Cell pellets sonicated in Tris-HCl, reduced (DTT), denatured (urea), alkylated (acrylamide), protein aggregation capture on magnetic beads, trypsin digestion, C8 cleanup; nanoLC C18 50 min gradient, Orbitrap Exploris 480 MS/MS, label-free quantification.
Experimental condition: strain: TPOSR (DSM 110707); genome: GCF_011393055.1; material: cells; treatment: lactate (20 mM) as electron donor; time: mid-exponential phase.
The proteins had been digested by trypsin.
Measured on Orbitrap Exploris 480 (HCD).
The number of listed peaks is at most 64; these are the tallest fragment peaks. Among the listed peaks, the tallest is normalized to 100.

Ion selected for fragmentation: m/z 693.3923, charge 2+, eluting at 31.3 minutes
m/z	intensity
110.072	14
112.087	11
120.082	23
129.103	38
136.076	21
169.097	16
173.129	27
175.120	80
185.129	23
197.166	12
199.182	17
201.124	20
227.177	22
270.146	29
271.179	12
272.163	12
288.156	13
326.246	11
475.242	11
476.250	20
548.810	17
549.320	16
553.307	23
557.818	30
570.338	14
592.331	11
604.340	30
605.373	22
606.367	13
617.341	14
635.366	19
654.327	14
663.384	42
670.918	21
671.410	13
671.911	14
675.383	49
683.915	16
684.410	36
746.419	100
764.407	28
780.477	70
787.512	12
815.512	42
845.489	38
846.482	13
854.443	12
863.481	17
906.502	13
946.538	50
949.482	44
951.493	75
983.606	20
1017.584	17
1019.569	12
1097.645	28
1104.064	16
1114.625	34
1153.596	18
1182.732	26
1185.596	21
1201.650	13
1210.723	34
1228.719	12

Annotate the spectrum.
y1	175.120
y6	604.340
y7	675.383
y8	746.419
y9	845.489
y10	946.538
y11	1017.584
y12	1114.625
y12++	557.818
y13	1201.650
b2	185.129
b3	272.163
y12-H2O++	548.810
y13-H2O++	592.331
int PAT	270.146
immonium R-NH3	112.087

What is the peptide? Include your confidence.
LASPATVAASALTGR
Est. probability: 99%

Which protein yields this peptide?
3-isopropylmalate dehydratase large subunit (leuC, A0A1M6ISZ5, Desulfofundulus thermosubterraneus), residues 395 to 409.